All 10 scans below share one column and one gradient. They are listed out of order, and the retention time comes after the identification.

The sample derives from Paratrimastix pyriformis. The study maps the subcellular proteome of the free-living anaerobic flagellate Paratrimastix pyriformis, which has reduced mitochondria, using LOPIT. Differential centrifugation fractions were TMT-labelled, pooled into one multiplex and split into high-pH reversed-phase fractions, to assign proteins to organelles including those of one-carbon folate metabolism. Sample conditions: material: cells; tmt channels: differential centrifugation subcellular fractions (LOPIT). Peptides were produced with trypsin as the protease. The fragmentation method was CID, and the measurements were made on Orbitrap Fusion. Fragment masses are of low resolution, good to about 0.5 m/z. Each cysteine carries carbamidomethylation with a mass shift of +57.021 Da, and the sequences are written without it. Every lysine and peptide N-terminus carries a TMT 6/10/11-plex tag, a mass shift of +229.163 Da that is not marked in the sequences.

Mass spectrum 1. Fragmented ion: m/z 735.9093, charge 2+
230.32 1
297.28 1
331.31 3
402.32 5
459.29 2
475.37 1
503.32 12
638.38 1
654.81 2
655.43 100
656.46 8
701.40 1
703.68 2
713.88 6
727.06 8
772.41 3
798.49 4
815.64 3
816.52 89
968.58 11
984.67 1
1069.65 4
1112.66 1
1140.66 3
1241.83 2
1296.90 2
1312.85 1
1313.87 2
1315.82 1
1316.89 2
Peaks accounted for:
655.43,y6
968.58,y9
1069.65,y10
1140.66,y11
331.31,b1
402.32,b2
503.32,b3
816.52,b6
984.67,b8
1112.66,b9
798.49,b6-H2O
475.37,a3
727.06,precursor-H2O 2+
656.46,y6 iso1
Sequence: TATPTDPAQLAR
Estimated confidence: secure, 99%
RT (min): 69.6

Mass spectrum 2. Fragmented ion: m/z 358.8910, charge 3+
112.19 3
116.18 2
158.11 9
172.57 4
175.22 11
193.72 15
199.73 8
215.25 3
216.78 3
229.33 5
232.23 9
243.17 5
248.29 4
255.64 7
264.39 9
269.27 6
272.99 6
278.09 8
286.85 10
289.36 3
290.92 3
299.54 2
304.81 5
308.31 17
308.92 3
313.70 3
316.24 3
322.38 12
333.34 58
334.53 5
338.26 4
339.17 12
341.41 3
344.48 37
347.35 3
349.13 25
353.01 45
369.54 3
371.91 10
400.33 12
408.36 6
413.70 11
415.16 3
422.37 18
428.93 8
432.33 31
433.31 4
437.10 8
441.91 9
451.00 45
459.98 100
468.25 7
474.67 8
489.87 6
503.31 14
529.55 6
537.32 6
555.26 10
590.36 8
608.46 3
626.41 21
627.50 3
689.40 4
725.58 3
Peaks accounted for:
175.22,y1
232.23,y2
333.34,y3
432.33,y4
216.78,y4 2+
503.31,y5
590.36,y6
689.40,y7
193.72,b1 2+
322.38,b4 2+
371.91,b5 2+
422.37,b6 2+
451.00,b7 2+
316.24,y3-NH3
626.41,b4-NH3
441.91,b7-H2O 2+
286.85,b3 2+ or y6-H2O 2+
353.01,precursor-H2O 3+
433.31,y4 iso1
627.50,b4-NH3 iso1
Sequence: RVSAVTGR
Estimated confidence: secure, 99%
RT (min): 31.3

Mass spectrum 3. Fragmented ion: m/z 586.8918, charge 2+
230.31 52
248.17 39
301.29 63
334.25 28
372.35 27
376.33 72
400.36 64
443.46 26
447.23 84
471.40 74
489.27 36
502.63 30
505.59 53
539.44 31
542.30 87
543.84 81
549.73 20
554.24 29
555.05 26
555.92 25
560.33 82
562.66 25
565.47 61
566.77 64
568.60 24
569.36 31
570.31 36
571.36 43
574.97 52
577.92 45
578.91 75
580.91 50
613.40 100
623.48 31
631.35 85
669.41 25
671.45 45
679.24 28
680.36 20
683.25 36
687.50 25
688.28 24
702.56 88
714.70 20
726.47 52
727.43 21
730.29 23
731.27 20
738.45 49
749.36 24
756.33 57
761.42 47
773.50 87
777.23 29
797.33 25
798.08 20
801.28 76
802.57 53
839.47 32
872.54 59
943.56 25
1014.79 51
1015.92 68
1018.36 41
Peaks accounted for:
376.33,y1
447.23,y2
560.33,y3
631.35,y4
702.56,y5
773.50,y6
872.54,y7
301.29,b1
400.36,b2
471.40,b3
542.30,b4
613.40,b5
726.47,b6
797.33,b7
372.35,a2
443.46,a3
577.92,precursor-H2O 2+
727.43,b6 iso1
Sequence: AVAAALAK
Estimated confidence: secure, 99%
RT (min): 78.5

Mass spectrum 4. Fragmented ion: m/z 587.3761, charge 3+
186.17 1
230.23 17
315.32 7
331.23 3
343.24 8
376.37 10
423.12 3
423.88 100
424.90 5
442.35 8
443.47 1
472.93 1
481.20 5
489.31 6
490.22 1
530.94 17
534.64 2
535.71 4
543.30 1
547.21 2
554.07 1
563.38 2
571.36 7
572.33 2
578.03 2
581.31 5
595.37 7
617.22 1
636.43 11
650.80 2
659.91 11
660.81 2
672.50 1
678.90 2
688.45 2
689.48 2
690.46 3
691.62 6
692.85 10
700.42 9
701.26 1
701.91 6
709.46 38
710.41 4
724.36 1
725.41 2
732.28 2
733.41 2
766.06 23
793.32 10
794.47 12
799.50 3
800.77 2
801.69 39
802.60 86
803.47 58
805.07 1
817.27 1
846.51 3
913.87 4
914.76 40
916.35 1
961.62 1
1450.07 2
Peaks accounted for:
376.37,y1
489.31,y2
846.51,y3
423.88,y3 2+
961.62,y4
481.20,y4 2+
530.94,y5 2+
595.37,y6 2+
659.91,y7 2+
709.46,y8 2+
343.24,b1
442.35,b2
571.36,b3
700.42,b4
799.50,b5
636.43,b7 2+
692.85,b8 2+
315.32,a1
443.47,b2 iso1
490.22,y2 iso1
572.33,b3 iso1
701.26,b4 iso1
Sequence: IVEEVDKLK
Estimated confidence: secure, 99%
RT (min): 96.9

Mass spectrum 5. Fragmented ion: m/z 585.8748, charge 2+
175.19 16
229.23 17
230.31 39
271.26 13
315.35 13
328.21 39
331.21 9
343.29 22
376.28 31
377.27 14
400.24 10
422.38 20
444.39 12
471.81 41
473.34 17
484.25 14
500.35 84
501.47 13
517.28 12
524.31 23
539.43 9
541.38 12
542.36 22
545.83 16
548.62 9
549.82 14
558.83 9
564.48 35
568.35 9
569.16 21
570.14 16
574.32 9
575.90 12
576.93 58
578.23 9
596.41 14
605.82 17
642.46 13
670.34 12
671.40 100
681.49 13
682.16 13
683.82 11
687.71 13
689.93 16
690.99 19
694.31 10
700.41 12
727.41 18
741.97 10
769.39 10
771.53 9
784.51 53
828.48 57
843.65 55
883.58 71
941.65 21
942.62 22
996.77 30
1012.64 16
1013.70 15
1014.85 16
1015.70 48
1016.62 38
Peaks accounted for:
175.19,y1
500.35,y4
700.41,y6
771.53,y7
828.48,y8
343.29,b1
400.24,b2
542.36,b4
671.40,b5
784.51,b6
883.58,b7
996.77,b8
524.31,b4-H2O
315.35,a1 or y5 2+
576.93,precursor-H2O 2+
501.47,y4 iso1
Sequence: LGAAELVLR
Estimated confidence: secure, 99%
RT (min): 106.1

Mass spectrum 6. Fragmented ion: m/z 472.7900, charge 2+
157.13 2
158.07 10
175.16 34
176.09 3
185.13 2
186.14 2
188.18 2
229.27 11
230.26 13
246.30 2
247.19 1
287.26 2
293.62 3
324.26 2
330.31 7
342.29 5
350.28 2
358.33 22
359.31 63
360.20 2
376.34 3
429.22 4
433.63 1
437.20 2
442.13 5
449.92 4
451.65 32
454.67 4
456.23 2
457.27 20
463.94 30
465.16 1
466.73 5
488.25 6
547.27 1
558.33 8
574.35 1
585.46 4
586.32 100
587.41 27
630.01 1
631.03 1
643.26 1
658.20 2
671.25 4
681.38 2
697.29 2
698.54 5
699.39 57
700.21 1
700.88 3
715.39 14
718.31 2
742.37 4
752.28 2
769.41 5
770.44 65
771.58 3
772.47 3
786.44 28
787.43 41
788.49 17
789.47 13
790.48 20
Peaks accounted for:
175.16,y1
359.31,y3
488.25,y4
358.33,b2
457.27,b3
586.32,b4
699.39,b5
770.44,b6
157.13,y1-H2O
158.07,y1-NH3
342.29,y3-NH3
330.31,a2
429.22,a3
558.33,a4
463.94,precursor-H2O 2+
360.20,y3 iso1
700.21,b5 iso1
771.58,b6 iso1
Sequence: GAVEIAR
Estimated confidence: secure, 99%
RT (min): 50.4

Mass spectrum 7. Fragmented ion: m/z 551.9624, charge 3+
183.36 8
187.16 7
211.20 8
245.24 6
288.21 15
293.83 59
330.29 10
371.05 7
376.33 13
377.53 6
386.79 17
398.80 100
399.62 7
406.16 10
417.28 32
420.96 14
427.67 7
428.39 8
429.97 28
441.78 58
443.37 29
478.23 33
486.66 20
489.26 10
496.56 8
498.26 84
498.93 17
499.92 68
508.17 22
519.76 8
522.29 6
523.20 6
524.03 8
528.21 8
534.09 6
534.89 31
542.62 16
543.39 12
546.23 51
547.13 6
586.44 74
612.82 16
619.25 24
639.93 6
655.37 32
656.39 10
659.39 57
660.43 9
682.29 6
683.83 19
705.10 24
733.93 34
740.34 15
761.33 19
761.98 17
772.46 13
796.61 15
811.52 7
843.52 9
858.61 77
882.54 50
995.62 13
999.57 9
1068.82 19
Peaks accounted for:
288.21,y2
417.28,y3
659.39,y5
330.29,y5 2+
772.46,y6
386.79,y6 2+
843.52,y7
486.66,y8 2+
682.29,b4
811.52,b5
882.54,b6
441.78,b6 2+
995.62,b7
498.26,b7 2+
619.25,b9 2+
683.83,b10 2+
740.34,b11 2+
528.21,y4-H2O
489.26,b7-H2O 2+
523.20,a3
660.43,y5 iso1
Sequence: GYTMEALLEELR
Estimated confidence: secure, 99%
RT (min): 144.4

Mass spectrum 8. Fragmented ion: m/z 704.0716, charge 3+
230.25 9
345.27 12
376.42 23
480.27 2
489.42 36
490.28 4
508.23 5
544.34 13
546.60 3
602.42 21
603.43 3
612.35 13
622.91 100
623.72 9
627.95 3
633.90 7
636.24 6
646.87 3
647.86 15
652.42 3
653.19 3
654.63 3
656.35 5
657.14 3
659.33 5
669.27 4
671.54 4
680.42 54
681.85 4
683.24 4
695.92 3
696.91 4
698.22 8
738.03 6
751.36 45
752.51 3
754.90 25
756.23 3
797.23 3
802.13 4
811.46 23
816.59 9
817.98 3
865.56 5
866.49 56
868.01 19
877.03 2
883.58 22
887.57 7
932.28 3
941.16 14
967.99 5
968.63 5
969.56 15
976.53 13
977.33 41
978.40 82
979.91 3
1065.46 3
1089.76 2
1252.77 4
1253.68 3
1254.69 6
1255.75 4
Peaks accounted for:
376.42,y1
489.42,y2
602.42,y3
816.59,y5
887.57,y6
622.91,y7 2+
680.42,y8 2+
738.03,y9 2+
802.13,y10 2+
883.58,y11 2+
345.27,b1
508.23,b2
636.24,b3
751.36,b4
866.49,b5
612.35,b6 2+
647.86,b7 2+
754.90,b9 2+
811.46,b10 2+
868.01,b11 2+
480.27,a2
752.51,b4 iso1
Sequence: DYQDDKADVILK
Estimated confidence: secure, 99%
RT (min): 92.2

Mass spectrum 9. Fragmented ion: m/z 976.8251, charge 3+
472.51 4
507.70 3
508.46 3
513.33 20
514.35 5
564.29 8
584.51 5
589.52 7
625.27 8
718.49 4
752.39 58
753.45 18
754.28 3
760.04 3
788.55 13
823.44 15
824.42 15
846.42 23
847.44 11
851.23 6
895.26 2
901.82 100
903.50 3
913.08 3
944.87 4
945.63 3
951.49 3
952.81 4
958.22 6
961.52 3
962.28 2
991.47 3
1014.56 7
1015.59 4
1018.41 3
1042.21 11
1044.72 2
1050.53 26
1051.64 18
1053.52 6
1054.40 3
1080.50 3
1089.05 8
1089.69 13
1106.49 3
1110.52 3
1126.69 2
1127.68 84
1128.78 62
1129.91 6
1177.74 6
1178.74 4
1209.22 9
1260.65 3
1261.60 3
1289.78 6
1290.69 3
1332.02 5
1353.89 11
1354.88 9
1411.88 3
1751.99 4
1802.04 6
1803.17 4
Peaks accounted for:
513.33,y4
584.51,y5
752.39,y7
823.44,y8
951.49,y10
1177.74,y12
760.04,y15 2+
788.55,y16 2+
1802.04,y18
901.82,y18 2+
958.22,y19 2+
1042.21,y21 2+
718.49,b4
846.42,b5
1014.56,b7
1127.68,b8
1353.89,b10
1751.99,b14
1053.52,b18 2+
1089.05,b19 2+
1110.52,b8-NH3
1044.72,b18-H2O 2+
514.35,y4 iso1
753.45,y7 iso1
847.44,b5 iso1
1015.59,b7 iso1
1128.78,b8 iso1
1178.74,y12 iso1
1354.88,b10 iso1
1803.17,y18 iso1
Sequence: MDLEQPALPEGPEDPEGAAPAAPQLR
Estimated confidence: secure, 99%
RT (min): 123.8

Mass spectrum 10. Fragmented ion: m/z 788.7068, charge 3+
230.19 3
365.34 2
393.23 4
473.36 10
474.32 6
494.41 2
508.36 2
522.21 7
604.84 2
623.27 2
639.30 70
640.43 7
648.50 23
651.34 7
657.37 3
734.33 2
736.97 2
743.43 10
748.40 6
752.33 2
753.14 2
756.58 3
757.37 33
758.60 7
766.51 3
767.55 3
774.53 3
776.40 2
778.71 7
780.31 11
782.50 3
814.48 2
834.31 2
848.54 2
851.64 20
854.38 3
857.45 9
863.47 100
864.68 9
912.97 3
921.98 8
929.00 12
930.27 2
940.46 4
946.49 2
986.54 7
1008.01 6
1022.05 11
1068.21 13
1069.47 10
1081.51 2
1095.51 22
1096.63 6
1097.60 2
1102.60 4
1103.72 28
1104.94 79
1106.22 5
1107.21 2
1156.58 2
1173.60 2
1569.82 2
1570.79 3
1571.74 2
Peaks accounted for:
508.36,y3
639.30,y4
604.84,y7 2+
648.50,y8 2+
857.45,y11 2+
921.98,y12 2+
986.54,y13 2+
393.23,b1
522.21,b2
651.34,b3
780.31,b4
940.46,b5
1069.47,b6
1156.58,b7
757.37,b8 2+
863.47,b10 2+
929.00,b11 2+
1022.05,b12 2+
1095.51,b13 2+
848.54,y11-H2O 2+
912.97,y12-H2O 2+
748.40,b8-H2O 2+
854.38,b10-H2O 2+
365.34,a1
623.27,a3
640.43,y4 iso1
Sequence: YEEECESKPDMWFR
Estimated confidence: secure, 99%
RT (min): 97.9